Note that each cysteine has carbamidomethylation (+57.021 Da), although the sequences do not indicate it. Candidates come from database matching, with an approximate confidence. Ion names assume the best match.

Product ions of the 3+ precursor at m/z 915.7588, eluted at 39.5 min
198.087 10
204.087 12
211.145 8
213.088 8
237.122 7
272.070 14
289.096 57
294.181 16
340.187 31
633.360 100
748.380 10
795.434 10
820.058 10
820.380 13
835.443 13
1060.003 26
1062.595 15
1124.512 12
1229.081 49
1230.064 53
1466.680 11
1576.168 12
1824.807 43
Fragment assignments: 294.181 is y2 +FK; 633.360 is y5 +PLE; 748.380 is y6 +D; 1229.081 is y21^2+; 289.096 is b2 +CQ; 272.070 is b2-NH3; 211.145 is internal PI; 213.088 is internal DP; 340.187 is internal PIE
Best hit: CQPIEFDSTGNRDYAKDDPLEFK [60%]; else other [40%]

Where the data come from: Taxon: Mus musculus. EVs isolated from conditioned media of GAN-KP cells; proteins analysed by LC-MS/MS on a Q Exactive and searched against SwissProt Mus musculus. Experimental condition: strain: GAN-KP gastric cancer cells; material: extracellular vesicles from conditioned medium. enzyme=trypsin. Data were collected on Q Exactive.